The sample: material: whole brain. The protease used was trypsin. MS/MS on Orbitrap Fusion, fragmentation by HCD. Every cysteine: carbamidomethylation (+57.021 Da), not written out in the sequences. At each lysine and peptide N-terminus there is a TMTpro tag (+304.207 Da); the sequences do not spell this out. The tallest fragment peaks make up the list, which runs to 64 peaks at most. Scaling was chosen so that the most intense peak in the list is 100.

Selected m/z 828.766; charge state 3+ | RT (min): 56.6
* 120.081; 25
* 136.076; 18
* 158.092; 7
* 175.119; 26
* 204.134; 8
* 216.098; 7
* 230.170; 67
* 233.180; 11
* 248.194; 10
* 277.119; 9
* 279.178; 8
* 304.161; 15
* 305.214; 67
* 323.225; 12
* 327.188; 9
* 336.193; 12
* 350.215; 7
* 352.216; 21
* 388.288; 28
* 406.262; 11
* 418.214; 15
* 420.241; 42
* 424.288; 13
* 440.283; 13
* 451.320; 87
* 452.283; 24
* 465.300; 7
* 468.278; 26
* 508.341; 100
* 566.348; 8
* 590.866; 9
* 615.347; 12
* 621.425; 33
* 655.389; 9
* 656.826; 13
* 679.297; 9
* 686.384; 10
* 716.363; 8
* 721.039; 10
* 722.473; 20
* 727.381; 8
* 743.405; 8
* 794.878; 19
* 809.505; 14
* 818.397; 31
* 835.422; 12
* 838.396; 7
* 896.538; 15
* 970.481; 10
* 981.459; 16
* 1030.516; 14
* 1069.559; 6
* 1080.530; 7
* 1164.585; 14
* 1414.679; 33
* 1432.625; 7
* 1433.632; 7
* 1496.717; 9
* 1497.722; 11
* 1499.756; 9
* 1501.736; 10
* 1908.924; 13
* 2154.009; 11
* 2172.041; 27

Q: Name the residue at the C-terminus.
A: Lysine, i.e. K.

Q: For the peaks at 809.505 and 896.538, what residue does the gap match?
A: Delta = 87.033; match: serine (S) (residue mass 87.032).

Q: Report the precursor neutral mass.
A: Subtract 1.00728 from the m/z and multiply the result by 3: 2483.276 Da.

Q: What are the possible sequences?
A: DSGRDYVSQFESSTLGK (near certain, 99%)

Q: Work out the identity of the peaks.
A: Imm-F (120.08); Imm-Y (136.08); internal SQ (216.10); internal FE (277.12); tag ion (305.21); b5(2+) (418.21); b1 (420.24); y1 (451.32); y2 (508.34); y3 (621.43); b9(2+) (656.83); y4 (722.47); b11(2+) (794.88); y5 (809.51); b5-17 (818.40); b5 (835.42); b12(2+) (838.40); y6 (896.54); b6-17 (981.46); b7-17 (1080.53)